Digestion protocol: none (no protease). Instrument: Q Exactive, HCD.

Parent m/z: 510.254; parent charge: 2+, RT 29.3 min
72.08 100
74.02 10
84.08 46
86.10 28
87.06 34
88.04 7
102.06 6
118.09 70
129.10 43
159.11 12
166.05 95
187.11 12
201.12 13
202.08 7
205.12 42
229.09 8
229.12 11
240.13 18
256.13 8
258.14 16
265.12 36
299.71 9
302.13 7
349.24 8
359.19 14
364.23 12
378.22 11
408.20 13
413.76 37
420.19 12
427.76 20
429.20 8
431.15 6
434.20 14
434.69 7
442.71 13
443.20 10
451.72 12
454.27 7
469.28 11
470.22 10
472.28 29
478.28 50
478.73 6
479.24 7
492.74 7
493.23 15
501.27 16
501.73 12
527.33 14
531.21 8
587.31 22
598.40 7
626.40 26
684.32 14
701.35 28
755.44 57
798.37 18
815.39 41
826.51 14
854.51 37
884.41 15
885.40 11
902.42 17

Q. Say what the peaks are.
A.
- V immonium, 72.08
- K-NH3 immonium, 84.08
- L/I immonium, 86.10
- N immonium, 87.06
- D immonium, 88.04
- E immonium, 102.06
- y1, 118.09
- y2-H2O, 187.11
- int ID-CO, 201.12
- int NS, 202.08
- y2, 205.12
- int NN, 229.09
- int ID, 229.12
- b2-H2O, 240.13
- b2, 258.14
- y3-NH3, 302.13
- b3, 359.19
- b7++, 408.20
- int DNNS, 431.15
- b8-H2O++, 442.71
- b8-NH3++, 443.20
- b8++, 451.72
- b4-H2O, 454.27
- b4, 472.28
- parent-NH3++, 501.73
- y5-NH3, 531.21
- b5, 587.31
- b6-NH3, 684.32
- b6, 701.35
- b7-NH3, 798.37
- b7, 815.39
- b8-H2O, 884.41
- b8-NH3, 885.40
- b8, 902.42

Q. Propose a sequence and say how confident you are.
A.
- KETIDNNSV | confident

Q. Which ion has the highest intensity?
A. At m/z 72.08 the ion is V immonium, which denotes the immonium ion of valine.